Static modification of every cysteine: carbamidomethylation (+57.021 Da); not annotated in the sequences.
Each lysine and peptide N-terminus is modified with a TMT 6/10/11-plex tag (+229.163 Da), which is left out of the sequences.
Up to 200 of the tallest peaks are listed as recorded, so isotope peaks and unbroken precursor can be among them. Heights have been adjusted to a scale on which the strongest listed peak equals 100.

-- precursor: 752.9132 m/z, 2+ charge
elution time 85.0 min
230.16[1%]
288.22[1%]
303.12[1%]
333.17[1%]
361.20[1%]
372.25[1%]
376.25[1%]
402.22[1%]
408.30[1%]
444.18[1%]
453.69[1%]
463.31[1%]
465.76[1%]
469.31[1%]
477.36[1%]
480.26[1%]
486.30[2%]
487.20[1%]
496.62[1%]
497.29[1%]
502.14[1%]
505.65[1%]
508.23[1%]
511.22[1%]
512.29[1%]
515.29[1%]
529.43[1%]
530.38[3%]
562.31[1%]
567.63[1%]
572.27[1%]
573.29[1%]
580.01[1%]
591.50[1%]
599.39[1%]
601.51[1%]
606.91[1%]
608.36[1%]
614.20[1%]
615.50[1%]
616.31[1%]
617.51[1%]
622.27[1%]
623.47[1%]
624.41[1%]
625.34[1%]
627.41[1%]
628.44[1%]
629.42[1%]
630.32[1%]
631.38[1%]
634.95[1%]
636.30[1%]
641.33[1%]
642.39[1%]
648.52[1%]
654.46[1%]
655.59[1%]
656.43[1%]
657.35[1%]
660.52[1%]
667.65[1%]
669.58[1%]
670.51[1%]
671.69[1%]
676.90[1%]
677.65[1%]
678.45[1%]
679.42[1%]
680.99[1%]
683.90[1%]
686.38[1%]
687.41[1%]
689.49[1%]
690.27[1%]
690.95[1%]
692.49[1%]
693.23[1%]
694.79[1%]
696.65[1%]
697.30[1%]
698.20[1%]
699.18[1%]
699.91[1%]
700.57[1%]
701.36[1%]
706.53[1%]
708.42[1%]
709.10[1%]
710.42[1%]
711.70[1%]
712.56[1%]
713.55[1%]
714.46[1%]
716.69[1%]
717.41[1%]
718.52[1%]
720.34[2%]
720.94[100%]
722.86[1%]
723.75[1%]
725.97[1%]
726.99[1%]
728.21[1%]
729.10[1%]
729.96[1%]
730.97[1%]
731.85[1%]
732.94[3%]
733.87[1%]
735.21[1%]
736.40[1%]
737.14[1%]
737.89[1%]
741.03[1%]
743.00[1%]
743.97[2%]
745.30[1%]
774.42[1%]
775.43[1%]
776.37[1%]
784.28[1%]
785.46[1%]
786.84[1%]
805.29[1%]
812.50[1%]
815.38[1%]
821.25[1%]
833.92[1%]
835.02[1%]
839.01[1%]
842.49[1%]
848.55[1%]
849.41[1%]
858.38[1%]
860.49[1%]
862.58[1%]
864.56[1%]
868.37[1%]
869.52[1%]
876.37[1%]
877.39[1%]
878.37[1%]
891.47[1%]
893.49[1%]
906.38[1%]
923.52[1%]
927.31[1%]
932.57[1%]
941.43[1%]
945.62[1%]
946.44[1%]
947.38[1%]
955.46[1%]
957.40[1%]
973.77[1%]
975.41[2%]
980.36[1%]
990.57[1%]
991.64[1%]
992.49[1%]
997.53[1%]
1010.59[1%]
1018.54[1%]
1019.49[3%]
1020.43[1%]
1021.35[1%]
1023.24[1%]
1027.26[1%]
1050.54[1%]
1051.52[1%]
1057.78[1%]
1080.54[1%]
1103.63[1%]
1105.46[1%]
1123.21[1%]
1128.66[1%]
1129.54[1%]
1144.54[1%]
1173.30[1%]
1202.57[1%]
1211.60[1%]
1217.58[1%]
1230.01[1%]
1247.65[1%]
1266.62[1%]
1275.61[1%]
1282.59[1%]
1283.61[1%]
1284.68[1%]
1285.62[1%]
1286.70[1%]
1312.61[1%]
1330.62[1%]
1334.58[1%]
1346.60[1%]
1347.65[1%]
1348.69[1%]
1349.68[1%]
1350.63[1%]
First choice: M[+15.9949]MQGGVGIPTIR
Match probability: 0.35
Lower-ranked matches: MM[+15.9949]QGGVGIPTIR, 0.20; something else, 0.45
Neutral mass: 1503.812 Da
Matched peaks for the leading candidate: 486.30 y4, 1019.49 b8, 743.97 parent-H2O^2, 487.20 y4 isotope, 1020.43 b8 isotope

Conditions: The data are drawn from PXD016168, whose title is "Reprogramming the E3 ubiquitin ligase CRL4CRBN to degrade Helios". Species sampled: Homo sapiens. Protease used: trypsin. Note that the data were acquired on Orbitrap Fusion Lumos with CID fragmentation. Expect fragment mass errors of up to 0.5 m/z.